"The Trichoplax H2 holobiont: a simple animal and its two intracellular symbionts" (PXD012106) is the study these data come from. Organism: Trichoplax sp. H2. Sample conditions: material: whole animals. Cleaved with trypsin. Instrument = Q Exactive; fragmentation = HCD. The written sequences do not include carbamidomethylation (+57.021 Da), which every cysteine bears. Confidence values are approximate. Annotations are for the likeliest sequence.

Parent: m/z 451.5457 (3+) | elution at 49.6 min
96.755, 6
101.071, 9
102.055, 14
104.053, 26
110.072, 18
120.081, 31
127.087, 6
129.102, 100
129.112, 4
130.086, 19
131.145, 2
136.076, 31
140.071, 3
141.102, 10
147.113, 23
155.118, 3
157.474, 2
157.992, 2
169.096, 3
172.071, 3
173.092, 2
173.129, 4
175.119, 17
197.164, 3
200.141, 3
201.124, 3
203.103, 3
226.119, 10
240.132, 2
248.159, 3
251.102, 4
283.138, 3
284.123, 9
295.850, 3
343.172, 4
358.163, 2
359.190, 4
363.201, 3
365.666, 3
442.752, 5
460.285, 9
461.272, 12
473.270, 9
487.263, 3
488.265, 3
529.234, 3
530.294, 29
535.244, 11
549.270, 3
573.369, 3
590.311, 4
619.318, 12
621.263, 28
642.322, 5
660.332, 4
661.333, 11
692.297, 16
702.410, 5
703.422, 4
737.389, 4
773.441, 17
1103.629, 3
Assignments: 147.113 [y1 +K]; 248.159 [y2 +T]; 473.270 [y4 +PQ]; 530.294 [y5 +G]; 661.333 [y6 +M]; 343.172 [b3 +ARD]; 621.263 [b5 +YD]; 692.297 [b6 +A]; 129.102 [y1-H2O]; 130.086 [y1-NH3]; 359.190 [y3-NH3]; 283.138 [internal GPQ]; 101.071 [imm. Q]; 104.053 [imm. M]; 129.112 [imm. R]; 136.076 [imm. Y]
ID: ARDYDAMGPQTK
How sure: very high
Runners-up: n/a
Theoretical neutral mass: 1351.6190 Da; Precursor error: -2.8 ppm; Bonds covered: 7 of 11; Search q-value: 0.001; Protein: RuvB-like helicase (TRIADDRAFT_36940, B3RKS2); Position in protein: 213-224; Observed mass: 1351.615 Da; Stretches of unproven order: A1-D3, Y4-D5, P9-Q10